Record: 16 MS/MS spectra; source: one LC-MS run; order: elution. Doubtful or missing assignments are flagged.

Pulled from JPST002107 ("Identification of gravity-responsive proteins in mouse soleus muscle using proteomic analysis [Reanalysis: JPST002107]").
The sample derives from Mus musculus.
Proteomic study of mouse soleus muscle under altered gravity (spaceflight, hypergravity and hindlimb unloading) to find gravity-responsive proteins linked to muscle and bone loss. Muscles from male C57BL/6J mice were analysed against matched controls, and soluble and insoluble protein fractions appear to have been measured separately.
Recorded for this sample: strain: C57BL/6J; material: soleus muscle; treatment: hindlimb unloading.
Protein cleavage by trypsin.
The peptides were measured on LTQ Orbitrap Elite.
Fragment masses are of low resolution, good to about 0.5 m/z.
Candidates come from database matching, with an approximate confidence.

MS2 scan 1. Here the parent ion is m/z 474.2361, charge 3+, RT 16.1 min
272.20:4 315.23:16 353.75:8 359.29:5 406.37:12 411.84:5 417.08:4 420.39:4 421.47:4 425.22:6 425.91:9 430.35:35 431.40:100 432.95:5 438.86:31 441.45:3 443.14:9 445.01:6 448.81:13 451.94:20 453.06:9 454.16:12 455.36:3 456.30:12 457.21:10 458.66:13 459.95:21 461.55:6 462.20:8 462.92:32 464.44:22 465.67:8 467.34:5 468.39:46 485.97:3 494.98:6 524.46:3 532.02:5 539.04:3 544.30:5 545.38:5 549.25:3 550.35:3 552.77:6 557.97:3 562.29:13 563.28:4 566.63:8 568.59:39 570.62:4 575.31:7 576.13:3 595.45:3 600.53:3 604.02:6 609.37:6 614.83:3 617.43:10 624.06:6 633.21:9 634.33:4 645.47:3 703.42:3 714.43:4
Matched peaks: 272.20 y2 +PR, 359.29 y3 +S, 315.23 y5++ +RN, 430.35 y7++ +TE, 568.59 y9++ +FE, 431.40 y10+++ +R, 562.29 b4, 456.30 y4-NH3, 468.39 prec-H2O+++, 563.28 b4 13C
Possible identities: {"ERFETERNSPR": "fairly confident"}

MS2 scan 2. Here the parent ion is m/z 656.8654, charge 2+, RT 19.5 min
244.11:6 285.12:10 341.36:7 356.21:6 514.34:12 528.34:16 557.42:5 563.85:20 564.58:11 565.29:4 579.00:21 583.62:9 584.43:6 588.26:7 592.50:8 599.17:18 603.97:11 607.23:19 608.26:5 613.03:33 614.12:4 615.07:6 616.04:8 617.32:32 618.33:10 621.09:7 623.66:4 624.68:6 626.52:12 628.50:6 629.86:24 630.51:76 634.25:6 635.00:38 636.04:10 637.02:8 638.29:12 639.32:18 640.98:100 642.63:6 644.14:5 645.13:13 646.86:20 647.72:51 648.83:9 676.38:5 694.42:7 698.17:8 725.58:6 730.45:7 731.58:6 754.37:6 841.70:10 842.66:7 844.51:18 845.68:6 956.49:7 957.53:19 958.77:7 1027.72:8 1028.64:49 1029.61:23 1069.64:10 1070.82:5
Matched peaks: 244.11 y2 +PK, 588.26 y6, 730.45 y8 +AA, 844.51 y9 +N, 957.53 y10 +I, 1028.64 y11 +A, 285.12 b2 +VK[Carbamidomethyl], 583.62 b5 +AIN, 725.58 b7 +AA, 1069.64 b11, 514.34 y5-NH3, 565.29 b5-H2O, 647.72 prec-H2O++, 845.68 y9 13C, 1029.61 y11 13C, 1070.82 b11 13C
Possible identities: {"VK[Carbamidomethyl]AINAAGASEPK": "tentative", "[Carbamidomethyl]-VKAINAAGASEPK": "doubtful"}
The peaks do not settle the modification site.

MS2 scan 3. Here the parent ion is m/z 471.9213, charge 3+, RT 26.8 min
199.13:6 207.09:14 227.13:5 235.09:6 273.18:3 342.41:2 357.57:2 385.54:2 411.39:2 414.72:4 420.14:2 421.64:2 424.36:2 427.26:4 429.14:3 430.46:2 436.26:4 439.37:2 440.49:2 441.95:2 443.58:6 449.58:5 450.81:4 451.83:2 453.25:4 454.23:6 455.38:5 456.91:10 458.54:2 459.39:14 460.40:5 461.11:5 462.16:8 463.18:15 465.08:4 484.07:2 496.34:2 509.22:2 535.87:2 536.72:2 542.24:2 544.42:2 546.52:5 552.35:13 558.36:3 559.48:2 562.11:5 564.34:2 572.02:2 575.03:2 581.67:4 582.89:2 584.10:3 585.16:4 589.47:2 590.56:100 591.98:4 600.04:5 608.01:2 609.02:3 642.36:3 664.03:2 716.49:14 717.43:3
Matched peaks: none made
Possible identities: unknown

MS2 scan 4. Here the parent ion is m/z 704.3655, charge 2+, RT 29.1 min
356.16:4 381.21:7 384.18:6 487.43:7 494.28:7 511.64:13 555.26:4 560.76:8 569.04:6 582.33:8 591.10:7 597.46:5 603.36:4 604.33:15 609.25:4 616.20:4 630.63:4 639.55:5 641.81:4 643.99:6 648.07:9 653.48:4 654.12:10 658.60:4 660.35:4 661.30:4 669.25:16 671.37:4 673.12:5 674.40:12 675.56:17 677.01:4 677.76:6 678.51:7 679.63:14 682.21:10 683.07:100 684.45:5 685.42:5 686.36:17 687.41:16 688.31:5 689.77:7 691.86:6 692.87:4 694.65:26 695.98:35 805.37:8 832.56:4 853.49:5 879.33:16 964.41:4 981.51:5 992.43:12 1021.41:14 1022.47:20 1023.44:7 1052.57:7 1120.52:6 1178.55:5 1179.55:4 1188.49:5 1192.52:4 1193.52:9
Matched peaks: 381.21 y3 +AYK, 494.28 y4 +I, 609.25 y5 +D, 853.49 y7 +R[Deamidated]S, 981.51 y8 +Q, 1052.57 y9 +A, 648.07 y11++ +NQ, 356.16 b3 +INQ, 555.26 b5 +AQ, 964.41 y8-NH3
Possible identities: {"INQAQR[Deamidated]SDIAYK": "fairly confident"}

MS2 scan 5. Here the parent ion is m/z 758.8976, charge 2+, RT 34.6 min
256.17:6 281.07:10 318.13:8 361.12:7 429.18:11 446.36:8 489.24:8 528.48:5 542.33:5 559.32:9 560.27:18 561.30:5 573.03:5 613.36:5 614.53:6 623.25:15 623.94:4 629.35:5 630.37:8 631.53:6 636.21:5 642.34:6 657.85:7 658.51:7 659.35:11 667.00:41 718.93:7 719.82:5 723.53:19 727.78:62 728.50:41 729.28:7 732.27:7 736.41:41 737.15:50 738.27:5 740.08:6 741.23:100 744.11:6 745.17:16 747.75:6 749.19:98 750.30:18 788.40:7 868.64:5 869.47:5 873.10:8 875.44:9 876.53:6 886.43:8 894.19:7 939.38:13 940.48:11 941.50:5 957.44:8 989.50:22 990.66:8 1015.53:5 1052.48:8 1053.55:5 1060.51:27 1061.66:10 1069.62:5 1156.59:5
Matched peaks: none made
Possible identities: unidentified

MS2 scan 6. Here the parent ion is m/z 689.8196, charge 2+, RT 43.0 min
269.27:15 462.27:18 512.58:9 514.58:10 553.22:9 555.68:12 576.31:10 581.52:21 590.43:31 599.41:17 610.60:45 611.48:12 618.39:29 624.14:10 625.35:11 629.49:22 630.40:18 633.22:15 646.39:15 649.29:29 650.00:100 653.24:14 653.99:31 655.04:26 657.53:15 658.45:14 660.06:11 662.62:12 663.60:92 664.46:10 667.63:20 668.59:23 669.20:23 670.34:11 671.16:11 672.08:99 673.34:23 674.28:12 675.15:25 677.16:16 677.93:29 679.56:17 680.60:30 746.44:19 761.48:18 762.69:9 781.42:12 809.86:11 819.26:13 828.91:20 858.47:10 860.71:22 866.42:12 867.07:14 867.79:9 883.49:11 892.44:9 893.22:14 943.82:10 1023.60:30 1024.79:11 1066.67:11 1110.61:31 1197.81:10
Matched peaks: 269.27 y2 +SY, 633.22 y5 +NYS, 761.48 y7 +GA, 892.44 y8 +M, 618.39 b6, 746.44 b8 +GA, 1023.60 b10 +NY, 1110.61 b11 +S, 590.43 a6 or b12-H2O++, 1024.79 b10 13C
Possible identities: {"KALSSMGANYSSY": "confident"}

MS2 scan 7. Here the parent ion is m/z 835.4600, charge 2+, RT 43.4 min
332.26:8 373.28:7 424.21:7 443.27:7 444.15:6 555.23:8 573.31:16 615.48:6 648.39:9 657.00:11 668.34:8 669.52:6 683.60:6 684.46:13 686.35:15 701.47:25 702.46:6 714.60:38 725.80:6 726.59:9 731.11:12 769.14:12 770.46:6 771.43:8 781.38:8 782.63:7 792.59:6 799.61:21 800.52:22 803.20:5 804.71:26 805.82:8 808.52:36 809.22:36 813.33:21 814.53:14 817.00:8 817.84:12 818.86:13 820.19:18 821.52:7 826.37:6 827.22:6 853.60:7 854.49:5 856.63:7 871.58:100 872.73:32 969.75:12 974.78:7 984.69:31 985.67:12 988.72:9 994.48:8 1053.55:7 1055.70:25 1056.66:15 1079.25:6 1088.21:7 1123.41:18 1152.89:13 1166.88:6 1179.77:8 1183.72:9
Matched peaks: 332.26 y2 +K[Carbamidomethyl]K, 573.31 y4 +LQ, 701.47 y5 +Q, 814.53 y6 +I, 871.58 y7 +G, 984.69 y8 +I, 1055.70 y9 +A, 1183.72 y10 +Q, 657.00 y11++ +E, 714.60 y12++ +D, 686.35 b6, 443.27 y3-NH3, 684.46 y5-NH3, 853.60 y7-H2O, 668.34 b6-H2O, 781.38 b7-H2O, 771.43 a7, 702.46 y5 13C, 872.73 y7 13C, 985.67 y8 13C, 1056.66 y9 13C
Possible identities: {"IEDEQAIGIQLQK[Carbamidomethyl]K": "leaning", "IEDEQAIGIQLQKK[Carbamidomethyl]": "doubtful"}
The peaks do not settle the modification site.

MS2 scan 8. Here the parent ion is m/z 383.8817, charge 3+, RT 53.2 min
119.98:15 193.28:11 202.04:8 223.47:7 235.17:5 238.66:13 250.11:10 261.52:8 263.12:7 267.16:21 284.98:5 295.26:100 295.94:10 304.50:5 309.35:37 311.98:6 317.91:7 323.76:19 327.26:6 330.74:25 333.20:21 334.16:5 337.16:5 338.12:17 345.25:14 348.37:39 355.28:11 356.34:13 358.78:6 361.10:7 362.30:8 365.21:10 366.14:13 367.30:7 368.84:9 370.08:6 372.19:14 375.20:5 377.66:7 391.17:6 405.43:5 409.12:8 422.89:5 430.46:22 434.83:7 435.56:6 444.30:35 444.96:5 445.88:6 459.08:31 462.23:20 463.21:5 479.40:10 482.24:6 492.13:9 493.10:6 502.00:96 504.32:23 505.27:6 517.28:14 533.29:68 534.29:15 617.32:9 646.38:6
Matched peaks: 333.20 y2 +WK, 462.23 y3 +E, 533.29 y4 +A, 267.16 y4++, 646.38 y5 +L, 323.76 y5++, 444.30 y7++ +KI, 502.00 y8++ +D, 263.12 b2 +FD, 391.17 b3 +K, 504.32 b4 +I, 617.32 b5 +L, 309.35 b5++, 235.17 a2, 463.21 y3 13C, 505.27 b4 13C, 534.29 y4 13C
Possible identities: {"FDKILAEWK": "confident"}

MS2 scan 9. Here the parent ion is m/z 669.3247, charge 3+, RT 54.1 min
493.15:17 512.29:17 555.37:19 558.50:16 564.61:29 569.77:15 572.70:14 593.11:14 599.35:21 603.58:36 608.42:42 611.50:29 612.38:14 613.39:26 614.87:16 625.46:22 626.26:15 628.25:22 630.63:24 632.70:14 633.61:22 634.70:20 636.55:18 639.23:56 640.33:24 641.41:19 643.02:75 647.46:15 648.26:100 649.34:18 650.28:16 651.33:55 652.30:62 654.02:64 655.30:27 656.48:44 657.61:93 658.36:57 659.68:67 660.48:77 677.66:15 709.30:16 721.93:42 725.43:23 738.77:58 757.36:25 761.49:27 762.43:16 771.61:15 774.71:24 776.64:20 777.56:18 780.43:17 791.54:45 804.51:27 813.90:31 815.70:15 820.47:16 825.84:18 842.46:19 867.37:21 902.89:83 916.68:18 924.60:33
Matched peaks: 677.66 y5, 791.54 y6 +N, 608.42 b11++, 721.93 b13++ +NL, 757.36 b14++ +A, 916.68 b16++ +K[Carbamyl]F
Possible identities: {"QAEEAEEQSNVNLAK[Carbamyl]FR": "tentative"}

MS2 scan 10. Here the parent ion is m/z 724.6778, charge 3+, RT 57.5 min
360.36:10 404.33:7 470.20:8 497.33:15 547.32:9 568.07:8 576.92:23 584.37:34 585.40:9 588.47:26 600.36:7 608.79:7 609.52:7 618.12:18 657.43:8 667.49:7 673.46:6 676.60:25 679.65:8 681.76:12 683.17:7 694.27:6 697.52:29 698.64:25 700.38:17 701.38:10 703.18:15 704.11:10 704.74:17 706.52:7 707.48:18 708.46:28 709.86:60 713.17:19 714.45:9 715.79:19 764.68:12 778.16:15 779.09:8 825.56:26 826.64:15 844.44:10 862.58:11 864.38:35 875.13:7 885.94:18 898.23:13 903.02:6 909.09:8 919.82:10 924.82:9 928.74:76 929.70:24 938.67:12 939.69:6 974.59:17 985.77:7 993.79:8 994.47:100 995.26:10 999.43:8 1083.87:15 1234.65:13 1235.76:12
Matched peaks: 360.36 y3 +ANR, 497.33 y4 +H, 584.37 y5 +S, 697.52 y6 +L, 825.56 y7 +Q, 938.67 y8 +I, 470.20 y8++, 778.16 y13++, 864.38 y15++ +GD, 928.74 y16++ +E, 974.59 b8, 1234.65 b10 +ME, 999.43 b17++, 714.45 b6-NH3, 608.79 b10-H2O++, 898.23 b15-H2O++, 618.12 b10++ or b5, 585.40 y5 13C, 826.64 y7 13C, 939.69 y8 13C, 1235.76 b10 13C
Possible identities: {"K[Carbamidomethyl]MEGDLNEMEIQLSHANR": "doubtful", "[Carbamidomethyl]-KMEGDLNEMEIQLSHANR": "doubtful", "KM[Carbamidomethyl]EGDLNEMEIQLSHANR": "doubtful"}
The peaks do not settle the modification site.

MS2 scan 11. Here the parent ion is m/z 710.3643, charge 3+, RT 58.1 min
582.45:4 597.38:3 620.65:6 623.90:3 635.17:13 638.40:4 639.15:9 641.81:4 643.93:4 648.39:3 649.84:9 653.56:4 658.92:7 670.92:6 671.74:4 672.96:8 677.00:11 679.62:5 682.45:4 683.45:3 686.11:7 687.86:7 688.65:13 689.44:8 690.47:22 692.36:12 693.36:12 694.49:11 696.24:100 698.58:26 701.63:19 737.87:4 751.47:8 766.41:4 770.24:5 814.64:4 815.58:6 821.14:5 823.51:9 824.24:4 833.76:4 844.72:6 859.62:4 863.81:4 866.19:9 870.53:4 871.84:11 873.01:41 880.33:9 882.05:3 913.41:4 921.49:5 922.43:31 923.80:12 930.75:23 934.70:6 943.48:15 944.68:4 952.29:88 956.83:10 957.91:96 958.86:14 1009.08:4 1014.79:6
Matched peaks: none made
Possible identities: no reliable match

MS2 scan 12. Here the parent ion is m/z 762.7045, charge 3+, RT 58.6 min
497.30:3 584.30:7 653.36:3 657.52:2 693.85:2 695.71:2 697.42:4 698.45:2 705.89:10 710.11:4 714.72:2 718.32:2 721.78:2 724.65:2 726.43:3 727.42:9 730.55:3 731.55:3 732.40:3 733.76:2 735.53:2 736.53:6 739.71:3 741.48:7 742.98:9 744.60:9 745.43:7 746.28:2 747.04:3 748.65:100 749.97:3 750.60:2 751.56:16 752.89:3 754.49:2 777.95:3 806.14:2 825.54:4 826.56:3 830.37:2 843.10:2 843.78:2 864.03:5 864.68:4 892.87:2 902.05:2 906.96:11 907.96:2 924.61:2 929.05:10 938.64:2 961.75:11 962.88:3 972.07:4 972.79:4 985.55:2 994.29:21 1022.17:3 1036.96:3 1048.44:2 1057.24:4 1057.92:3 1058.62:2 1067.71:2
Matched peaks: 497.30 y4, 584.30 y5 +S, 697.42 y6 +L, 825.54 y7 +Q, 938.64 y8 +I, 777.95 y13++, 864.03 y15++ +GD, 994.29 y17++ +ME, 705.89 y18+++ +K, 732.40 b6, 731.55 b12++, 698.45 y6 13C, 826.56 y7 13C
Possible identities: {"K[Carbamyl]KMEGDLNEMEIQLSHANR": "doubtful", "[Carbamyl]-KKMEGDLNEMEIQLSHANR": "doubtful"}
The peaks do not settle the modification site.

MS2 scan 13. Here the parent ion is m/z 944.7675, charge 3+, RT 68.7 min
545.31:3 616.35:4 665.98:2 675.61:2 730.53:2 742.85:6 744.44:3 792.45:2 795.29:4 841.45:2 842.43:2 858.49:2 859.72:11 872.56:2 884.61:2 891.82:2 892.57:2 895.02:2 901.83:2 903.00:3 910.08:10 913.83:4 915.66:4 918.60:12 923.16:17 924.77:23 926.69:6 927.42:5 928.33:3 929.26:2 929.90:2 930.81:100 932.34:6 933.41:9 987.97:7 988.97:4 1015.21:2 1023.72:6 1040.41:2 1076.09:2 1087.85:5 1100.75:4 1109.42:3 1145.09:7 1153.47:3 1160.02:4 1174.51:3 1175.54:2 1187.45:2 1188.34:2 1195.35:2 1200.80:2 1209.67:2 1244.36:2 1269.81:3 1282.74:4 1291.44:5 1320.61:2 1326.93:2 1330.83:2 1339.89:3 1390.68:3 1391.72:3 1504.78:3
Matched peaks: 545.31 y4, 616.35 y5 +A, 858.49 y7 +AK[Carbamyl], 910.08 b7, 859.72 b13++, 923.16 b14++ +Q, 987.97 b15++ +E
Possible identities: {"HDC[Carbamidomethyl]DLLREQYEEEQEAK[Carbamyl]AELQR": "fairly confident"}

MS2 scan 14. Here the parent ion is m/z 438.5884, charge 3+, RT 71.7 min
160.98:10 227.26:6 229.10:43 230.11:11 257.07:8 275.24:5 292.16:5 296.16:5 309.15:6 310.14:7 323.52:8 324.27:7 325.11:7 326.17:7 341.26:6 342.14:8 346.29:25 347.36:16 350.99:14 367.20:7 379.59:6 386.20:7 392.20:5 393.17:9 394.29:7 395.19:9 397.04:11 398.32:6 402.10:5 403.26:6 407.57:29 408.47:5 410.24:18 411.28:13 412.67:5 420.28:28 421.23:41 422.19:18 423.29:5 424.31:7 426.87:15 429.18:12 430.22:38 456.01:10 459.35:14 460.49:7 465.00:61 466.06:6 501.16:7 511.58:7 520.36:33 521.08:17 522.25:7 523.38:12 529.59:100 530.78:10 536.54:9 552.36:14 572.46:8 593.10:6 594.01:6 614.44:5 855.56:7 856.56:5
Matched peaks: 275.24 y2 +KK, 346.29 y3 +A, 459.35 y4 +L, 572.46 y5 +L, 350.99 y6++ +K, 407.57 y7++ +L, 465.00 y8++ +D, 529.59 y9++ +E, 257.07 b2 +C[Pyro-carbamidomethyl]I, 386.20 b3 +E, 501.16 b4 +D, 614.44 b5 +L, 855.56 b7 +KL, 520.36 b9++ +LA, 456.01 y8-H2O++, 229.10 a2
Possible identities: {"C[Pyro-carbamidomethyl]IEDLKLLAKK": "leaning"}

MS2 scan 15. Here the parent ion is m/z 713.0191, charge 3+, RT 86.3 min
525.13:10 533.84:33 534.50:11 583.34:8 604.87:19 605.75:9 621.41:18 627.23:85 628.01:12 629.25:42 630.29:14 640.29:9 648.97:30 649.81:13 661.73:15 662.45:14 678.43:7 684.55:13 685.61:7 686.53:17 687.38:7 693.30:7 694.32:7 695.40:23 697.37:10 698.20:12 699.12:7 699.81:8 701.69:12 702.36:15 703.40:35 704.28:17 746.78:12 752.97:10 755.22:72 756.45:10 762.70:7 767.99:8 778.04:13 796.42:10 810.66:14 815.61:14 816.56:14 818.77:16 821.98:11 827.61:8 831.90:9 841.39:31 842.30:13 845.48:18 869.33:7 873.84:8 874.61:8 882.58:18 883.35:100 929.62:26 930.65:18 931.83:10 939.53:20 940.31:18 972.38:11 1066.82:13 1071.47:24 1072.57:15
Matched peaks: 815.61 y7, 929.62 y8 +N, 533.84 y9++ +H, 648.97 y11++ +MV, 755.22 y13++ +PD, 627.23 y16+++ +VRD, 629.25 b5, 841.39 b7 +PD, 972.38 b8 +M, 1071.47 b9 +V, 604.87 b10++ +H, 661.73 b11++ +N, 883.35 b15++, 939.53 b16++ +L, 703.40 b12-H2O++, 873.84 b15-H2O++, 630.29 b5 13C, 842.30 b7 13C, 930.65 y8 13C, 1072.57 b9 13C
Possible identities: {"C[Pyro-carbamidomethyl]DVRDPDMVHNTVLELIK": "leaning"}

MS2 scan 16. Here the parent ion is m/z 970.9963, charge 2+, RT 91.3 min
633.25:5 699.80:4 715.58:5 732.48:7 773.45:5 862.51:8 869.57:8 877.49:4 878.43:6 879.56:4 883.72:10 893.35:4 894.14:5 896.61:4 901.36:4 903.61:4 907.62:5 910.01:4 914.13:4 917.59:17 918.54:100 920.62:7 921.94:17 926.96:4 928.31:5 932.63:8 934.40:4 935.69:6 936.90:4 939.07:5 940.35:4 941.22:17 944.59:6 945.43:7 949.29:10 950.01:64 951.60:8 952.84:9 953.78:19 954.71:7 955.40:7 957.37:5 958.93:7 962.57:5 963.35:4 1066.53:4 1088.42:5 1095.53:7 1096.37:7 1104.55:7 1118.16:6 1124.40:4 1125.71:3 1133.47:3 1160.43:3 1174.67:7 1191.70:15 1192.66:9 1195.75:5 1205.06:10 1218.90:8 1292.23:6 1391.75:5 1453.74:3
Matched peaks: 773.45 y6, 920.62 y7 +F, 1104.55 y9 +AL, 1191.70 y10 +S, 1391.75 y12 +TV, 1453.74 b13, 1174.67 y10-NH3, 633.25 b6-H2O, 1192.66 y10 13C
Possible identities: {"[Carbamyl]-GSSFQTVSALFRENLNK": "doubtful"}